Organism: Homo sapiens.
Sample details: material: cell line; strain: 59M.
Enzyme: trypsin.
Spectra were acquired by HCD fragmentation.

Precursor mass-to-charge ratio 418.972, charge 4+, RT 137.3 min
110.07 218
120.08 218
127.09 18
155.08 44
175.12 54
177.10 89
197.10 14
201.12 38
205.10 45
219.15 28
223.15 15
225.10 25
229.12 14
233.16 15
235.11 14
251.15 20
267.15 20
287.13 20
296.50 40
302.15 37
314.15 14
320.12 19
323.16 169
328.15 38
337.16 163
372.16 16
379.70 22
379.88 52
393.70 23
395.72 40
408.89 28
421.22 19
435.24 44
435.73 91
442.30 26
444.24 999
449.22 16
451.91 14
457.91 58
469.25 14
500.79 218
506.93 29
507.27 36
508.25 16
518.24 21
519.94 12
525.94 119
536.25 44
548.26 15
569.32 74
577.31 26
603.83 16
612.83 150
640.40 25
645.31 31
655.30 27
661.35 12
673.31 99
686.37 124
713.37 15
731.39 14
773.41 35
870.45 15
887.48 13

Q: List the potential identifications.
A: PGFFSHLPSQRPFR
Reliability: almost certain

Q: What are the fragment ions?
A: 175.12 y1 | 395.72 y6(2+) | 887.48 y7 | 444.24 y7(2+) | 296.50 y7(3+) | 500.79 y8(2+) | 569.32 y9(2+) | 379.88 y9(3+) | 612.83 y10(2+) | 408.89 y10(3+) | 686.37 y11(2+) | 457.91 y11(3+) | 506.93 y12(3+) | 525.94 y13(3+) | 155.08 b2 | 302.15 b3 | 449.22 b4 | 536.25 b5 | 673.31 b6 | 337.16 b6(2+) | 393.70 b7(2+) | 773.41 y6-NH3 | 870.45 y7-NH3 | 435.24 y7-H2O(2+) | 435.73 y7-NH3(2+) | 603.83 y10-H2O(2+) | 518.24 b5-H2O | 655.30 b6-H2O | 328.15 b6-H2O(2+) | 127.09 a2 | 421.22 a4 | 508.25 a5 | 645.31 a6 | 177.10 int GF-CO | 197.10 int SH-CO | 205.10 int GF | 223.15 int HL-CO | 225.10 int SH | 235.11 int FS | 251.15 int HL | 372.16 int FSH | 469.25 int PSQR | 713.37 int PSQRPF | 110.07 imm(H) | 120.08 imm(F) | 507.27 y12(3+) M+1

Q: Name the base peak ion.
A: The signal at m/z 444.24 corresponds to y7(2+), namely the last 7 residues (PSQRPFR), charge 2+.

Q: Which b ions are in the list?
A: b2, b3, b4, b5, b6 and b7.